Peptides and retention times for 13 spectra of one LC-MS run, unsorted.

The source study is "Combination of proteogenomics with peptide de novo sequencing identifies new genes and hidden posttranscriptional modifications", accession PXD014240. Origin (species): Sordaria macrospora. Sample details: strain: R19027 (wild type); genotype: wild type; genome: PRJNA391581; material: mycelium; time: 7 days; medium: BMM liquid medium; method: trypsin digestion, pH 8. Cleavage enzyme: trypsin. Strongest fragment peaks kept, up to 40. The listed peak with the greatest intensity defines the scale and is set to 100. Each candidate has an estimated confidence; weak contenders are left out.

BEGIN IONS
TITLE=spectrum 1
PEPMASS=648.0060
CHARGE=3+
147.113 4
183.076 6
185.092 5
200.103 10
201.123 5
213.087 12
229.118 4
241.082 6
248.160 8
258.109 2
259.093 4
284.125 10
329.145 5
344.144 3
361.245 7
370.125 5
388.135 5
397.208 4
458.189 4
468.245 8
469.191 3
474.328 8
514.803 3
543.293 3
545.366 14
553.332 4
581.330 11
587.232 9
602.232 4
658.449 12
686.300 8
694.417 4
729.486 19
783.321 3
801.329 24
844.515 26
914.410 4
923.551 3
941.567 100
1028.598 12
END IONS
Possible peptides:
  AQEEEVDLSPDALALLTK (near certain)
Fragment ions: {"941.57": "y9+", "844.52": "y8+", "801.33": "b7+", "729.49": "y7+", "545.37": "y5+", "1028.60": "y10+", "213.09": "internal PD", "658.45": "y6+", "581.33": "internal PDALAL", "200.10": "b2+", "284.13": "internal PDA", "587.23": "b5+", "686.30": "b6+", "248.16": "y2+", "468.25": "internal PDALA", "474.33": "y4+", "361.25": "y3+", "241.08": "internal EE-H2O", "183.08": "b2-NH3+", "370.13": "internal EEE-H2O", "388.14": "internal EEE", "185.09": "internal SP", "201.12": "internal LS", "329.15": "b3+", "397.21": "internal PDAL", "259.09": "internal EE", "914.41": "b8+", "147.11": "y1+", "458.19": "b4+", "229.12": "internal EV", "514.80": "y10++", "923.55": "y9-H2O+", "783.32": "b7-H2O+", "344.14": "internal EVD", "258.11": "internal QE"}
Retention time: 83.1 min

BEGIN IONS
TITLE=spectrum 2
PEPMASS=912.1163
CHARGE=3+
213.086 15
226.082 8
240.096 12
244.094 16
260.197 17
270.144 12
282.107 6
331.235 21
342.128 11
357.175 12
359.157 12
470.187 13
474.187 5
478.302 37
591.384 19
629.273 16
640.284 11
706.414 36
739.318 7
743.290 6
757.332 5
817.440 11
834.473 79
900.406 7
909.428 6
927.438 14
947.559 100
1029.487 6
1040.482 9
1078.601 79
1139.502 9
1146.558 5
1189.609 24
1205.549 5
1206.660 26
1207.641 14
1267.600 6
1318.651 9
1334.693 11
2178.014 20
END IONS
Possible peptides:
  LSSPDEQGLTENEQQMLQDIFAIK (near certain)
Fragment ions: {"947.56": "y8+", "834.47": "y7+", "1078.60": "y9+", "478.30": "y4+", "706.41": "y6+", "1206.66": "y10+", "1189.61": "y10-NH3+", "331.24": "y3+", "591.38": "y5+", "260.20": "y2+", "244.09": "internal EN", "629.27": "b6+", "213.09": "internal PD", "927.44": "b9+", "470.19": "internal PDEQ", "270.14": "b3-H2O+", "357.18": "internal LQD", "817.44": "y7-NH3+", "1334.69": "y11+", "342.13": "internal PDE", "1139.50": "b11-H2O+", "226.08": "internal EN-H2O", "739.32": "b7-H2O+", "909.43": "b9-H2O+", "1267.60": "y22++", "757.33": "b7+"}
Retention time: 97.9 min

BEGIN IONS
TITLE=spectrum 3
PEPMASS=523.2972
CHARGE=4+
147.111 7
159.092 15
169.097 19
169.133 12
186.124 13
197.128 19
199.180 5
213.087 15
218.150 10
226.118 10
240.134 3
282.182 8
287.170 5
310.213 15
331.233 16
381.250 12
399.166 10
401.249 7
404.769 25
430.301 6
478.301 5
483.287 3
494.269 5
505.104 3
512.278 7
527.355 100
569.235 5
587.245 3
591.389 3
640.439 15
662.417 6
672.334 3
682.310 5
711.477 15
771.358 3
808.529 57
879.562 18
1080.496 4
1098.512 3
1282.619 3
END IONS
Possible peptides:
  GKTPQPDWSTIAPALPVLAK (near certain)
Fragment ions: {"527.36": "y5+", "808.53": "y8+", "404.77": "y8++", "197.13": "internal PV", "169.10": "b2-NH3+", "879.56": "y9+", "331.23": "y3+", "213.09": "internal PD", "640.44": "y6+", "711.48": "y7+", "310.21": "internal LPV", "159.09": "Imm-W", "186.12": "b2+", "169.13": "internal PV-CO", "381.25": "internal ALPV", "226.12": "internal PQ", "399.17": "internal PDW", "218.15": "y2+", "282.18": "internal IAP", "512.28": "b5+", "147.11": "y1+", "430.30": "y4+", "287.17": "b3+", "494.27": "b5-H2O+", "478.30": "internal PALPV", "1080.50": "b10-H2O+", "587.25": "internal PDWST", "1282.62": "b12+", "1098.51": "b10+", "240.13": "internal APA"}
Retention time: 74.0 min

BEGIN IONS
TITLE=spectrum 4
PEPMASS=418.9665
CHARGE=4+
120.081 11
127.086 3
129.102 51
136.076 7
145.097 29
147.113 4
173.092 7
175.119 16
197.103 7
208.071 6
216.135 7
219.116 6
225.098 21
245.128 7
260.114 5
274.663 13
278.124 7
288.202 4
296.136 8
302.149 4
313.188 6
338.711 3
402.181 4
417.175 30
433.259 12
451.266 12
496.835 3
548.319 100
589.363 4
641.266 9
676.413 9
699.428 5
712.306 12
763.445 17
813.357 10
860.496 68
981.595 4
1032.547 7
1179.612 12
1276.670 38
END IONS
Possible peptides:
  TASHPFGDPSKPYLR (near certain)
Fragment ions: {"548.32": "y4+", "860.50": "y7+", "1276.67": "y11+", "417.18": "internal PFGD", "145.10": "a2+", "225.10": "internal SH", "763.45": "y6+", "175.12": "y1+", "274.66": "y4++", "1179.61": "y10+", "451.27": "y3+", "120.08": "Imm-F", "813.36": "b8+", "676.41": "y5+", "296.14": "internal ASH", "245.13": "internal PF", "1032.55": "y9+", "173.09": "b2+", "216.14": "internal SK", "197.10": "internal SH-CO", "136.08": "Imm-Y", "278.12": "internal ASH-H2O", "313.19": "internal PSK", "288.20": "y2+", "302.15": "internal PFG", "338.71": "y5++"}
Retention time: 24.0 min

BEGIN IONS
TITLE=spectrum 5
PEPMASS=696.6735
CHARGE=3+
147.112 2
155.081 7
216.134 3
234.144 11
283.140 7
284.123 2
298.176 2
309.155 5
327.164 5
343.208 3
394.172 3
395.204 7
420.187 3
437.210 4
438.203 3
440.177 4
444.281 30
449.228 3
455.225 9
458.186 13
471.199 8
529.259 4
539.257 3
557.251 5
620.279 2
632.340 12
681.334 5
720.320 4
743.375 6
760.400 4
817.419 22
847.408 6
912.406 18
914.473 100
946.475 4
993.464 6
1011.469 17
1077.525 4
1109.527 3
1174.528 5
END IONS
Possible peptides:
  AGPTQPGSTDVYPGQGMPISK (near certain)
Fragment ions: {"914.47": "y9+", "444.28": "y4+", "817.42": "y8+", "912.41": "b10+", "1011.47": "b11+", "458.19": "internal PGSTD", "632.34": "y6+", "234.14": "y2+", "455.23": "b5+", "471.20": "internal PGQGM", "155.08": "internal GP", "283.14": "internal QPG", "993.46": "b11-H2O+", "743.38": "y7-NH3+", "1174.53": "b12+", "327.16": "b4+", "557.25": "internal PGSTDV", "309.16": "b4-H2O+", "437.21": "b5-H2O+", "760.40": "y7+", "1077.53": "y10+", "449.23": "y9-NH3++", "216.13": "y2-H2O+", "298.18": "internal PIS", "147.11": "y1+"}
Retention time: 46.5 min

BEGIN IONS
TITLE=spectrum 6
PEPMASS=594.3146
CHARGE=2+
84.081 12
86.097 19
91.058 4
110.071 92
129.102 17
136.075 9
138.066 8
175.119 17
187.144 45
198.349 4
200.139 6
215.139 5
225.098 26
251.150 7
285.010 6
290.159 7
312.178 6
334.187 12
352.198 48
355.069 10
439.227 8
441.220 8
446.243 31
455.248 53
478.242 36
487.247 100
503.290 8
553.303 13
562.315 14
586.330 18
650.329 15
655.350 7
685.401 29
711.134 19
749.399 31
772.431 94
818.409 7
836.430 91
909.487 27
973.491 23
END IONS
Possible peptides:
  TLHSVM[+15.9949]TNIR (near certain)
Fragment ions: {"487.25": "y8++", "772.43": "y7-CH4SO+", "110.07": "Imm-H", "836.43": "y7+", "455.25": "y8-CH4SO++", "352.20": "b3+", "187.14": "a2+", "478.24": "y8-H2O++", "749.40": "y6+", "685.40": "y6-CH4SO+", "909.49": "y8-CH4SO+", "225.10": "internal HS", "973.49": "y8+", "86.10": "Imm-L/I", "586.33": "y5-CH4SO+", "175.12": "y1+", "650.33": "y5+", "562.32": "parent-CH4SO++", "334.19": "b3-H2O+", "503.29": "y4+", "439.23": "b4+", "251.15": "internal LH", "215.14": "b2+"}
Retention time: 10.3 min

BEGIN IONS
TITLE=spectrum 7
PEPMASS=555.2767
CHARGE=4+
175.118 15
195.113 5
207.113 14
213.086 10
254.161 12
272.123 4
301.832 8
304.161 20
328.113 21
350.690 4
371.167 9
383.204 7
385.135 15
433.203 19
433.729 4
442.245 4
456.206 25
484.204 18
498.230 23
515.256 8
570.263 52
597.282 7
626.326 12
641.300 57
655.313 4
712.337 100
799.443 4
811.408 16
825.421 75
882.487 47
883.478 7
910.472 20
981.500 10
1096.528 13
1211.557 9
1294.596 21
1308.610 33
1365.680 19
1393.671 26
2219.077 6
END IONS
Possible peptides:
  RPEDKGQVPDDGVIAAHEER (near certain)
Fragment ions: {"712.34": "y6+", "825.42": "y7+", "641.30": "y5+", "570.26": "y4+", "1308.61": "y12+", "1393.67": "b13+", "498.23": "b4+", "328.11": "internal PDD", "1294.60": "b12+", "910.47": "b8+", "304.16": "y2+", "433.20": "y3+", "1365.68": "a13+", "484.20": "internal PDDGV", "811.41": "b7+", "385.14": "internal PDDG", "175.12": "y1+", "1096.53": "y10+", "254.16": "b2+", "626.33": "b5+", "213.09": "internal PD", "981.50": "y9+", "1211.56": "y11+", "383.20": "b3+", "597.28": "y11-H2O++", "272.12": "internal DGV"}
Retention time: 17.8 min

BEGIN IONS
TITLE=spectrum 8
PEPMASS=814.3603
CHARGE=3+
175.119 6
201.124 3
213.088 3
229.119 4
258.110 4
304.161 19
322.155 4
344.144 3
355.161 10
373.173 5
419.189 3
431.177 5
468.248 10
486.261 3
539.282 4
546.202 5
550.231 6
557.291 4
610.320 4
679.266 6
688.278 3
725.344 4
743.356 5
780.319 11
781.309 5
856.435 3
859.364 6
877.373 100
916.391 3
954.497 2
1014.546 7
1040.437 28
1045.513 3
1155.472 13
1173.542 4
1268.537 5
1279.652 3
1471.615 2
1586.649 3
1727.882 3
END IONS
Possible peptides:
  AAETIAADIDSDLDYPTEMDER (near certain)
Fragment ions: {"877.37": "y7+", "1040.44": "y8+", "304.16": "y2+", "1155.47": "y9+", "780.32": "y6+", "468.25": "b5-H2O+", "355.16": "b4-H2O+", "550.23": "y4+", "859.36": "y7-H2O+", "175.12": "y1+", "679.27": "y5+", "373.17": "b4+", "743.36": "b8+", "1268.54": "y10+", "431.18": "internal DIDS", "1173.54": "b12+", "539.28": "b6-H2O+", "229.12": "internal DI", "610.32": "b7-H2O+", "557.29": "b6+", "725.34": "b8-H2O+", "258.11": "internal AAD", "201.12": "internal DI-CO", "486.26": "b5+", "344.14": "internal DID", "419.19": "y3+", "856.44": "b9+"}
Retention time: 70.7 min

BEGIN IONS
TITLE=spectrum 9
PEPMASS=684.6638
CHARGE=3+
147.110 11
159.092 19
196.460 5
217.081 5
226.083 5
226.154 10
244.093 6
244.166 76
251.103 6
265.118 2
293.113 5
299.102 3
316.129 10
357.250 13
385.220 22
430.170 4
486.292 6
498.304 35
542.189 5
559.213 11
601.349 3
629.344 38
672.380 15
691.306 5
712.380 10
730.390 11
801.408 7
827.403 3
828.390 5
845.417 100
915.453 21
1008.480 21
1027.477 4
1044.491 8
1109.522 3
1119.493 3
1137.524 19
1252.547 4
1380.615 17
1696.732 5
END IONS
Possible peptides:
  RIDIMTDYENEWEIPK (near certain)
Fragment ions: {"845.42": "b7+", "244.17": "y2+", "629.34": "b5+", "498.30": "b4+", "385.22": "b3+", "1008.48": "b8+", "915.45": "y7+", "159.09": "Imm-W", "1137.52": "b9+", "1380.62": "b11+", "357.25": "y3+", "559.21": "internal ENEW", "730.39": "b6+", "712.38": "b6-H2O+", "316.13": "internal EW", "226.15": "y2-H2O+", "1044.49": "y8+", "801.41": "y6+", "486.29": "y4+", "244.09": "internal EN", "217.08": "internal TD", "828.39": "b7-NH3+", "293.11": "internal YE", "226.08": "internal EN-H2O", "430.17": "internal NEW", "1027.48": "y8-NH3+", "601.35": "a5+", "827.40": "b7-H2O+", "1109.52": "a9+", "265.12": "internal YE-CO"}
Retention time: 66.7 min

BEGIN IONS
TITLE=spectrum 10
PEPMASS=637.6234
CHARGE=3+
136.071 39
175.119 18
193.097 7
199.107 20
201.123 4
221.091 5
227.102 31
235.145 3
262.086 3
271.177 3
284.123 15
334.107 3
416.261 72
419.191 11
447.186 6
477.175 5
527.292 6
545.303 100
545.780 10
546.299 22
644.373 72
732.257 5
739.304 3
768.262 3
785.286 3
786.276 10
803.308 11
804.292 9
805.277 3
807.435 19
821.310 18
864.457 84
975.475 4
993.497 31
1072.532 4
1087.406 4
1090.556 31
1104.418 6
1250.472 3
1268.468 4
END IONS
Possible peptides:
  GASNM[+15.9949]GESAPEGYVEGALR (near certain)
Fragment ions: {"545.30": "y5+", "864.46": "y8+", "416.26": "y4+", "644.37": "y6+", "1090.56": "y10+", "227.10": "internal PE", "993.50": "y9+", "199.11": "internal PE-CO", "807.44": "y7+", "175.12": "y1+", "821.31": "b9+", "284.12": "internal PEG", "545.78": "y10++", "193.10": "internal GY-CO", "1104.42": "b12+", "527.29": "y5-H2O+", "447.19": "internal PEGY", "732.26": "b8-H2O+", "477.18": "b5+", "221.09": "internal GY", "1072.53": "y10-H2O+", "1087.41": "b12-NH3+", "271.18": "y2-NH3+", "334.11": "internal M[+15.9949]GE", "1250.47": "b13-NH3+", "262.09": "internal NM[+15.9949]"}
Retention time: 44.0 min

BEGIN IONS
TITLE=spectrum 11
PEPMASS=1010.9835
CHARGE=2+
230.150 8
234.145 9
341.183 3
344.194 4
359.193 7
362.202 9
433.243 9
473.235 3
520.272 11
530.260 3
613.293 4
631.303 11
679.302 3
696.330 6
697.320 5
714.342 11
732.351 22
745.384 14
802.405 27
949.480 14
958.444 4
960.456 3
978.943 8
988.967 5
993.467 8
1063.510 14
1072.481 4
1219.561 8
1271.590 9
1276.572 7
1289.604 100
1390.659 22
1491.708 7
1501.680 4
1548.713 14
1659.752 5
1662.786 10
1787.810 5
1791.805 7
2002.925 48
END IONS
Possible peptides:
  TKENGTTPENFGPQSAQSK (near certain)
Fragment ions: {"1289.60": "y12+", "802.41": "y8+", "1390.66": "y13+", "732.35": "b7+", "745.38": "y7+", "949.48": "y9+", "1548.71": "y15+", "1063.51": "y10+", "520.27": "y5+", "714.34": "b7-H2O+", "631.30": "b6+", "1662.79": "y16+", "1271.59": "y12-H2O+", "362.20": "y3+", "234.15": "y2+", "433.24": "y4+", "230.15": "b2+", "1219.56": "b11+", "1791.81": "y17+", "359.19": "b3+", "1276.57": "b12+", "1491.71": "y14+", "1659.75": "b16+", "1787.81": "b17+", "1072.48": "b10+", "1501.68": "b14+", "958.44": "b9+", "344.19": "y3-H2O+", "613.29": "b6-H2O+", "473.24": "b4+", "341.18": "b3-H2O+", "960.46": "y18++", "530.26": "b5+"}
Retention time: 14.5 min

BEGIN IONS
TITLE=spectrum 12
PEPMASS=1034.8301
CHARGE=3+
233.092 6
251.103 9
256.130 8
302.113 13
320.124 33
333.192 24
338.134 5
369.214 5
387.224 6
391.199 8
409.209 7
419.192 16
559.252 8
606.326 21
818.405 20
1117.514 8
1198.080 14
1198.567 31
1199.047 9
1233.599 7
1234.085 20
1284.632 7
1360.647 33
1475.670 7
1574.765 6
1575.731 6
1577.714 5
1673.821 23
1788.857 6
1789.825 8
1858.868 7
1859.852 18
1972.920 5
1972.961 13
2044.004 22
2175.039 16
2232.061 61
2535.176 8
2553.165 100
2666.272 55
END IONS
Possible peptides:
  YSSVLSAYGMALADVVDERQEPDSSVWK (near certain)
Fragment ions: {"2553.17": "y23+", "2232.06": "y20+", "2666.27": "y24+", "320.12": "b3-H2O+", "1360.65": "y11+", "333.19": "y2+", "1673.82": "y14+", "2044.00": "y18+", "606.33": "y5+", "818.41": "y7+", "419.19": "b4-H2O+", "2175.04": "y19+", "1198.08": "y21++", "1972.96": "y17+", "251.10": "b2+", "2535.18": "y23-H2O+", "1233.60": "y22++", "1475.67": "y12+", "1788.86": "y15+", "1574.77": "y13+", "233.09": "b2-H2O+", "387.22": "internal SSVL", "338.13": "b3+"}
Retention time: 87.7 min

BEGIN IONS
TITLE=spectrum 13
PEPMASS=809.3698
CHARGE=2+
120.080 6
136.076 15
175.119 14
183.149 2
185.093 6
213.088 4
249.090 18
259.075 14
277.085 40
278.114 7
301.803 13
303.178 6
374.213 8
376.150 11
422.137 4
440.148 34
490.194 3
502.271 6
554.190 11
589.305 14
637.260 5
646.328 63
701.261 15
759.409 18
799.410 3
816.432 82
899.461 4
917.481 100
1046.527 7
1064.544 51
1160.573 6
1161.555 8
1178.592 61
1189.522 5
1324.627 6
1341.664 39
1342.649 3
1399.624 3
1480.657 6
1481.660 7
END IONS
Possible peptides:
  M[+15.9949]EYNFTGLGSQAQR (near certain)
Fragment ions: {"917.48": "y9+", "816.43": "y8+", "646.33": "y6+", "1178.59": "y11+", "1064.54": "y10+", "277.09": "b2+", "1341.66": "y12+", "440.15": "b3+", "249.09": "a2+", "759.41": "y7+", "136.08": "Imm-Y", "701.26": "b5+", "175.12": "y1+", "589.31": "y5+", "259.08": "b2-H2O+", "376.15": "b3-CH4SO+", "554.19": "b4+", "374.21": "y3+", "1161.56": "y11-NH3+", "1046.53": "y10-H2O+", "278.11": "internal YN", "303.18": "y2+", "502.27": "y4+", "1160.57": "y11-H2O+", "120.08": "Imm-F", "1324.63": "y12-NH3+", "637.26": "b5-CH4SO+", "899.46": "y9-H2O+", "422.14": "b3-H2O+", "213.09": "b2-CH4SO+", "490.19": "b4-CH4SO+", "799.41": "y8-NH3+"}
Retention time: 42.2 min